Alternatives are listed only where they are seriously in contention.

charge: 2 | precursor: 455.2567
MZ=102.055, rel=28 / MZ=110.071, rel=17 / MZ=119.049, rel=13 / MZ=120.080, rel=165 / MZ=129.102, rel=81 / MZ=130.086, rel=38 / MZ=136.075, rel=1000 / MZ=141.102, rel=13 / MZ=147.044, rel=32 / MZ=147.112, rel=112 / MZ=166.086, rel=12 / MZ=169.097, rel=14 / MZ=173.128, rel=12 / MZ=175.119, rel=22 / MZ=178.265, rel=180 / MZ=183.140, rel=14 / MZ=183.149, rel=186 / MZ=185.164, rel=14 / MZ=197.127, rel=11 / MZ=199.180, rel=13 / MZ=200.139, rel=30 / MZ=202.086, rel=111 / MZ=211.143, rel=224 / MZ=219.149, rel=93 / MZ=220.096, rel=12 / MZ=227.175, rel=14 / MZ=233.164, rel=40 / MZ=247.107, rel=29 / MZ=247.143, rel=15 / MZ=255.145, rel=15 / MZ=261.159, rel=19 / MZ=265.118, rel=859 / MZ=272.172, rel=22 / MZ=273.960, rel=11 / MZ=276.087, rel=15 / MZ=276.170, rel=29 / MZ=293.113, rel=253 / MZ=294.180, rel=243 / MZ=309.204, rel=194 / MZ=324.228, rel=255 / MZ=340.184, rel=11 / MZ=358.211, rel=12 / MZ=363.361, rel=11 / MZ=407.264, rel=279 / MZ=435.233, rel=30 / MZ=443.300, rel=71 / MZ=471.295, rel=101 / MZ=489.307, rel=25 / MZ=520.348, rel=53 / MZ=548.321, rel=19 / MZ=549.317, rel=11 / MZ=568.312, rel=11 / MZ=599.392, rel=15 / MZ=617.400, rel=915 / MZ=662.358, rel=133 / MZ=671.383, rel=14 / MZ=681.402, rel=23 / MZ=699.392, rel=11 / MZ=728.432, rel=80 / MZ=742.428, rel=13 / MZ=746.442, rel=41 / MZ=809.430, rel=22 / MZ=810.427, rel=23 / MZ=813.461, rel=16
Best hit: YEPILFK
Confidence: very high
Formula: C46H68N8O11 | Monoisotopic mass: 908.5008 Da | Precursor mass error: -2.1 ppm | Protein match: Receptor-type tyrosine-protein phosphatase zeta (PTPRZ1, A0A096MQ68) | Residues: 1272-1278 | Precursor neutral mass: 908.499 Da
Ions assigned: 147.112 -> y1 | 294.180 -> y2 | 407.264 -> y3 | 520.348 -> y4 | 617.400 -> y5 | 309.204 -> y5++ | 746.442 -> y6 | 293.113 -> b2 | 129.102 -> y1-H2O | 130.086 -> y1-NH3 | 276.170 -> y2-H2O | 728.432 -> y6-H2O | 265.118 -> a2 | 183.149 -> int(PI-CO) | 199.180 -> int(IL-CO) | 211.143 -> int(PI) | 227.175 -> int(IL) | 233.164 -> int(LF-CO) | 261.159 -> int(LF) | 324.228 -> int(PIL) | 340.184 -> int(EPI) | 471.295 -> int(PILF) | 102.055 -> immonium E | 120.080 -> immonium F | 136.075 -> immonium Y

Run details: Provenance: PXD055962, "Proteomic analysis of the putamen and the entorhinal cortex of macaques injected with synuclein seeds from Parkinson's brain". Recorded for this sample: organism: Papio (baboon). The protease used was trypsin. Peptides were fragmented with HCD and the spectra were recorded on Orbitrap Fusion Lumos.